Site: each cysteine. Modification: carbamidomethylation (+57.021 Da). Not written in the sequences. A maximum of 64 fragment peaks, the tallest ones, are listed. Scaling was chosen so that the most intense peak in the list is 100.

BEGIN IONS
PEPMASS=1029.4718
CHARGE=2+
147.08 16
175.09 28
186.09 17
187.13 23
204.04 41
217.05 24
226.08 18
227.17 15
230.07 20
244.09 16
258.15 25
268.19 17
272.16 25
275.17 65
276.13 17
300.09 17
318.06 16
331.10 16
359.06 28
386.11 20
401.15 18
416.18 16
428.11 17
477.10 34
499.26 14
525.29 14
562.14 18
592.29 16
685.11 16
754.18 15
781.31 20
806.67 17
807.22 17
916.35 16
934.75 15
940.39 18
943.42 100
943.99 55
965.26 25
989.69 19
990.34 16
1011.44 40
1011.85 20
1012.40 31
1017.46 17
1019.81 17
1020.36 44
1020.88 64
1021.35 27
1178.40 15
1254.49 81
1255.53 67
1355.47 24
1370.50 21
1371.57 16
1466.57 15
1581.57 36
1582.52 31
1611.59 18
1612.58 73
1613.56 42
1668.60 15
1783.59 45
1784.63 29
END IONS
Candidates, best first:
1) GDGRLWCATTSNFDSDKK 99%
Mods: only the fixed ones; Molecular formula: C86H132N26O31S; Monoisotopic mass: 2056.9273 Da; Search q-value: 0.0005; Source protein: Matrix metalloproteinase-9 (MMP9, P14780); Protein's organism: Homo sapiens; Neutral mass: 2056.929 Da; Order taken from the database: G1-D2, C7-A8, S11-F13
Peak labels: 147.08 -> y1, 230.07 -> b3, 258.15 -> y2-NH3, 275.17 -> y2, 386.11 -> b4, 477.10 -> y4, 499.26 -> b5, 592.29 -> y5, 685.11 -> b6, 916.35 -> b8, 940.39 -> y8, 943.42 -> y16 2+, 1017.46 -> b9, 1020.36 -> prec-H2O 2+, 1355.47 -> y12-H2O, 1466.57 -> b13, 1581.57 -> b14, 1582.52 -> b14 isotope, 1668.60 -> b15, 1783.59 -> b16, 1784.63 -> b16 isotope

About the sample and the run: Source species: Homo sapiens. Experimental condition: material: cervical cytology cells (ThinPrep liquid-based sample); method: Orbitrap Fusion Lumos, DDA. Digest: trypsin. Fragment masses are of low resolution, good to about 0.5 m/z.